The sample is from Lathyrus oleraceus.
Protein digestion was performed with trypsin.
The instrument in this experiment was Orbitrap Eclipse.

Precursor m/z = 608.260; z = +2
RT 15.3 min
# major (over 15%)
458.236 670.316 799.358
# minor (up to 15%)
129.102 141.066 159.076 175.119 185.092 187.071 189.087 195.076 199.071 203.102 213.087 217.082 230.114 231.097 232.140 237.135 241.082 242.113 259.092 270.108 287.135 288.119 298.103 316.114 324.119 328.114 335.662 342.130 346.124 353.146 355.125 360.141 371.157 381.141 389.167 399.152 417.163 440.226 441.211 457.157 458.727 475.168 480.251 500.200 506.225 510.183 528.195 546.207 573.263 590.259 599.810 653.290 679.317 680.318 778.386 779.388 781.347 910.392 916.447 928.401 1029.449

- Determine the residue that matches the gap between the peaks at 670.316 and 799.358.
  For a gap of 129.042, the match is glutamate (E), with residue mass 129.043.

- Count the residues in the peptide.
  Length: 11 residues.

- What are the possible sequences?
  ADTQ(+0.98)EPDPEGR
Posterior probability: 0.99
Other candidates: nothing close

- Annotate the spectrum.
  * 159.076 = a2
* 175.119 = y1
* 185.092 = internal PD-CO
* 187.071 = b2
* 189.087 = internal DT-CO
* 199.071 = internal DT-H2O
* 203.102 = internal TQ(+0.98)-CO
* 213.087 = internal PD
* 217.082 = internal DT
* 231.097 = internal TQ(+0.98)
* 232.140 = y2
* 241.082 = internal Q(+0.98)E-H2O
* 259.092 = internal Q(+0.98)E
* 270.108 = b3-H2O
* 287.135 = y5++
* 288.119 = b3
* 324.119 = internal EPD-H2O
* 328.114 = internal DTQ(+0.98)-H2O
* 335.662 = y6++
* 342.130 = internal EPD
* 346.124 = internal DTQ(+0.98)
* 360.141 = internal TQ(+0.98)E
* 389.167 = a4
* 399.152 = b4-H2O
* 417.163 = b4
* 440.226 = y4-H2O
* 441.211 = y4-NH3
* 458.236 = y4
* 475.168 = internal DTQ(+0.98)E
* 506.225 = y9-H2O++
* 528.195 = b5-H2O
* 546.207 = b5
* 573.263 = y5
* 653.290 = y6-NH3
* 670.316 = y6
* 781.347 = y7-H2O
* 799.358 = y7
* 910.392 = y8-H2O
* 928.401 = y8
* 1029.449 = y9

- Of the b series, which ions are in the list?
  b2, b3, b4 and b5.

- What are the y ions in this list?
  y1, y2, y4, y5, y6, y7, y8 and y9.

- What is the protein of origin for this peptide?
  Thylakoid lumenal 29 kDa protein (KIW84_022219, A0A9D4YA34, Pisum sativum), residues 237 to 247.

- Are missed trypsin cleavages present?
  None present.